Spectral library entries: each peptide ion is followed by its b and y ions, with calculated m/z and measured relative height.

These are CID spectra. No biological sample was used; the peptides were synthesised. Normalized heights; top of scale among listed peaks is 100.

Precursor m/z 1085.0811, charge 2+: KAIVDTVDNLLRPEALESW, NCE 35
412.2918 7 b4
527.3188 18 b5
534.2559 2 y4
591.8401 1 b11^2
605.2930 3 y5
628.3665 6 b6
669.8906 3 b12^2
718.4170 1 b13^2
727.4349 14 b7
782.9383 11 b14^2
818.4568 19 b15^2
831.3883 86 y7
842.4618 40 b8
874.9989 27 b16^2
879.4388 1 y15^2
928.9731 2 y16^2
939.5202 100 b17^2
956.5048 7 b9
983.0362 67 b18^2
987.4894 78 y8
1021.0337 1 y18^2
1069.5887 12 b10

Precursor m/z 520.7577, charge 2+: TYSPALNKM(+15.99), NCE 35
166.0532 4 y1
265.1183 50 b2
294.1482 5 y2
345.1862 10 y6^2
352.1503 30 b3
388.7022 43 y7^2
408.1911 11 y3
438.2347 3 b8^2
449.2031 1 b4
470.2339 2 y8^2
592.3123 4 y5
633.3243 4 b6
689.3651 75 y6
747.3672 3 b7
776.3971 100 y7
875.4622 6 b8

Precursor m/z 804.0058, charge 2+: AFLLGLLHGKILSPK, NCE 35
244.1656 14 y2
331.1976 22 y3
332.1969 17 b3
440.2742 4 y8^2
444.2816 8 y4
445.2809 5 b4
496.8162 2 y9^2
502.3024 14 b5
525.8266 2 b10^2
553.3582 4 y10^2
557.3657 18 y5
581.8690 16 y11^2
582.3686 8 b11^2
615.3865 33 b6
638.4110 23 y12^2
638.9106 14 b12^2
682.4266 8 b13^2
685.4607 12 y6
694.9530 37 y13^2
728.4705 18 b7
730.9530 8 b14^2
742.4822 73 y7
768.4872 5 y14^2
865.5294 38 b8
879.5411 100 y8
922.5509 9 b9
992.6251 65 y9
1050.6459 17 b10
1105.7092 15 y10
1162.7307 57 y11
1163.7300 36 b11
1275.8147 12 y12
1276.8140 54 b12
1363.8461 51 b13
1388.8988 3 y13
1460.8988 2 b14